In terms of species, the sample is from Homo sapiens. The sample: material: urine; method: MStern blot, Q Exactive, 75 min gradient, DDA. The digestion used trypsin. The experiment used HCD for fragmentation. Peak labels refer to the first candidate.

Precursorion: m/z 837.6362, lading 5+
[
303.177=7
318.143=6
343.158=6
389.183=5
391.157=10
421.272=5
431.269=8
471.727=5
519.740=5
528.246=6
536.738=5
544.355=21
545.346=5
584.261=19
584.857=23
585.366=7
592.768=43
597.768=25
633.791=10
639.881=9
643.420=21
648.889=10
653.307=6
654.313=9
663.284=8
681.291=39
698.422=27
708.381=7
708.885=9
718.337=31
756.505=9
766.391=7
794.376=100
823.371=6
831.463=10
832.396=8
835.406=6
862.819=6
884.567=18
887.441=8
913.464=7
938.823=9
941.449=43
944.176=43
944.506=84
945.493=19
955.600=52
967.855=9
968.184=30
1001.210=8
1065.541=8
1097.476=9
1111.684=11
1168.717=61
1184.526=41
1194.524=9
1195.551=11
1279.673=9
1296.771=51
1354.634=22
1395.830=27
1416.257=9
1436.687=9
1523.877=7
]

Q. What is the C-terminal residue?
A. Arginine [R].

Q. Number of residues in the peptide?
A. It has 39 residues.

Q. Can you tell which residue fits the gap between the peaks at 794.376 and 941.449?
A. Observed difference: 147.073. Matching residue: phenylalanine (F). Residue mass: 147.068.

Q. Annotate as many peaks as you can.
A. 303.177 -> y3 +GAR, 431.269 -> y4 +K, 544.355 -> y5 +I, 643.420 -> y6 +V, 756.505 -> y7 +L, 884.567 -> y8 +Q, 955.600 -> y9 +A, 1111.684 -> y11 +GV, 1168.717 -> y12 +G, 584.857 -> y12^2+, 1296.771 -> y13 +Q, 648.889 -> y13^2+, 1395.830 -> y14 +V, 698.422 -> y14^2+, 1523.877 -> y15 +Q, 944.176 -> y26^3+, 967.855 -> y27^3+ +A, 681.291 -> b7, 794.376 -> b8 +I, 941.449 -> b9 +F, 528.246 -> b10^2+ +N, 1184.526 -> b11 +E, 592.768 -> b11^2+, 1354.634 -> b13 +VA, 663.284 -> b7-18, 389.183 -> b8-17^2+, 519.740 -> b10-17^2+, 584.261 -> b11-17^2+, 633.791 -> b12-17^2+, 318.143 -> int. PGY, 343.158 -> int. NEV, 391.157 -> int. FNE, 944.506 -> y26^3+ iso1, 968.184 -> y27^3+ iso1

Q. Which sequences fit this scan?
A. AHGQESAIFNEVAPGYFSRDGWQLQVQGGVAQLVIKGAR, 99%

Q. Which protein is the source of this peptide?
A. Secreted and transmembrane protein 1 (SECTM1, Q8WVN6), residues 70 to 108.

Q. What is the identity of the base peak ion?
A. The signal at m/z 794.376 corresponds to b8, namely the first 8 residues (AHGQESAI), charge 1+.

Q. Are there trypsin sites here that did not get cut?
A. 2, namely after R19 and K36.

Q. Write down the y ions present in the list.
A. y3, y4, y5, y6, y7, y8, y9, y11, y12, y13, y14, y15, y26 and y27.